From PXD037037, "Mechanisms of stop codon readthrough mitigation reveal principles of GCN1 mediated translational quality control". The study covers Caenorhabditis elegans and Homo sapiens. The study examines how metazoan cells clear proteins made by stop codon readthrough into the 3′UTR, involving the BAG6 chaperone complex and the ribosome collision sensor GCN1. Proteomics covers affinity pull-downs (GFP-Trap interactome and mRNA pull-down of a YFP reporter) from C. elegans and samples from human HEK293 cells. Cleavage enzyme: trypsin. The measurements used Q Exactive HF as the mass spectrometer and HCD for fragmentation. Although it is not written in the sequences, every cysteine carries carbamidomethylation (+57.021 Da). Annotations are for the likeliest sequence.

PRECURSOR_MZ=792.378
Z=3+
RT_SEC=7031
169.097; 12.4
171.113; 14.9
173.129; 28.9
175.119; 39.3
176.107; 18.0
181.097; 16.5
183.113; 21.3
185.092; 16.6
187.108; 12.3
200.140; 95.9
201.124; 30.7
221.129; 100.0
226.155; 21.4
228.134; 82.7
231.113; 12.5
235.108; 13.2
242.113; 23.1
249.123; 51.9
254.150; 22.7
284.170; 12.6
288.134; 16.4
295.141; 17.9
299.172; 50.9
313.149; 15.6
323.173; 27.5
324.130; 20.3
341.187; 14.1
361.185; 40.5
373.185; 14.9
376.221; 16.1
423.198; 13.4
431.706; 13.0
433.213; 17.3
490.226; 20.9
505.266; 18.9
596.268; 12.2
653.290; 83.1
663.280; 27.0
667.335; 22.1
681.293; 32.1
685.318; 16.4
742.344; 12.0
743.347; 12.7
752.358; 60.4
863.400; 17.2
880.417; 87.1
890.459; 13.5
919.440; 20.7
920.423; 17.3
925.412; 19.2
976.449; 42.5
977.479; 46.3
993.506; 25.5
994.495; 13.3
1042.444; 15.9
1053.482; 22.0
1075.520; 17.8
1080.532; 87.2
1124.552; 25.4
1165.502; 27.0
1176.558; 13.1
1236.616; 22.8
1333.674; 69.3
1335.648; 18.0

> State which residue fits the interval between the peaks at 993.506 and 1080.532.
Gap: 87.026 | Match: serine (S) | Residue mass: 87.032

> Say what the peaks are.
m/z 175.119: y1
m/z 361.185: y3
m/z 181.097: y3++
m/z 490.226: y4
m/z 653.290: y5
m/z 752.358: y6
m/z 880.417: y7
m/z 993.506: y8
m/z 1080.532: y9
m/z 1236.616: y11
m/z 1333.674: y12
m/z 667.335: y12++
m/z 249.123: b2
m/z 685.318: b6
m/z 1042.444: b9
m/z 863.400: y7-NH3
m/z 431.706: y7-H2O++
m/z 231.113: b2-H2O
m/z 433.213: b4-H2O
m/z 596.268: b5-H2O
m/z 221.129: a2
m/z 169.097: internal VS-H2O
m/z 173.129: internal SI-CO
m/z 183.113: internal SI-H2O
m/z 187.108: internal VS
m/z 200.140: internal QV-CO
m/z 201.124: internal SI
m/z 228.134: internal QV
m/z 235.108: internal YA
m/z 254.150: internal PGV

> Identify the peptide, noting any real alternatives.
{"TFTTYADNQPGVSIQVYEGER": "near certain"}
Probably mixed in: DAHVNGSPFQFTVGSFSEGGAHK, charge 3, m/z 792.71; its peaks: y2 284.170, b3 324.130, b4 423.198, b7 681.293, b9 925.412, y10 976.449, b10 1053.482, y11 1075.520, y12 1176.558